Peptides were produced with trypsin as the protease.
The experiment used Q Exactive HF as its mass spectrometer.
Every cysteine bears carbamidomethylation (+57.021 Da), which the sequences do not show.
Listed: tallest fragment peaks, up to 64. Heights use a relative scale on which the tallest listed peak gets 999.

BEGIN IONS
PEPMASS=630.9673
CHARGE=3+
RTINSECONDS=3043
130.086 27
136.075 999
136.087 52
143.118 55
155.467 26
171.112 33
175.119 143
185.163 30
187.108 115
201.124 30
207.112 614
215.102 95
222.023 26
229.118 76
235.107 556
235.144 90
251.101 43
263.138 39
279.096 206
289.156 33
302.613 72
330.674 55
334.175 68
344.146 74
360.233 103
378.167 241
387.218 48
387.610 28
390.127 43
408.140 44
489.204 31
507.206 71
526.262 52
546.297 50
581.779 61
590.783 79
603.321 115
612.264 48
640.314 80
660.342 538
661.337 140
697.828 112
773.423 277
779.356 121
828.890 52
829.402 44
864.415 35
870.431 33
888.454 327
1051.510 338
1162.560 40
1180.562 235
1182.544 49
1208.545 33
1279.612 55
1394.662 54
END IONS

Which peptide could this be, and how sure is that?
YAVYDVEYDLGGGEGKR
Estimated confidence: very high

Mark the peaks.
136.075: immonium Y, 143.118: int AV-CO, 171.112: int AV, 175.119: y(1), 187.108: int DV-CO, 201.124: int VE-CO, 207.112: a(2), 215.102: int DV, 229.118: int VE, 235.107: b(2), 235.144: int VY-CO, 251.101: int YD-CO, 263.138: int VY, 279.096: int YD, 330.674: y(7)^2+, 334.175: b(3), 344.146: int DVE, 360.233: y(3), 378.167: int VYD, 387.218: y(8)^2+, 390.127: int EYD-H2O, 408.140: int EYD, 507.206: int YDVE, 526.262: y(10)^2+, 546.297: y(5), 581.779: y(11)-H2O^2+, 590.783: y(11)^2+, 603.321: y(6), 612.264: b(5), 640.314: y(12)^2+, 660.342: y(7), 697.828: y(13)^2+, 773.423: y(8), 779.356: y(14)^2+, 828.890: y(15)^2+, 864.415: y(16)^2+, 870.431: y(9)-H2O, 888.454: y(9), 1051.510: y(10), 1162.560: y(11)-H2O, 1180.562: y(11), 1279.612: y(12), 1394.662: y(13)

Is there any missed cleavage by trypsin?
Missed sites: 1, after K16.

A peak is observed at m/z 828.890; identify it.
m/z 828.890 is labelled y(15)^2+, which refers to the last 15 residues (VYDVEYDLGGGEGKR), charge 2+.

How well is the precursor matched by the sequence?
Theoretical m/z = 630.9671, thus error = +0.3 ppm.

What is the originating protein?
Cofilin (ASPBRDRAFT_24854, A0A1L9UZQ5), residues 77 to 93.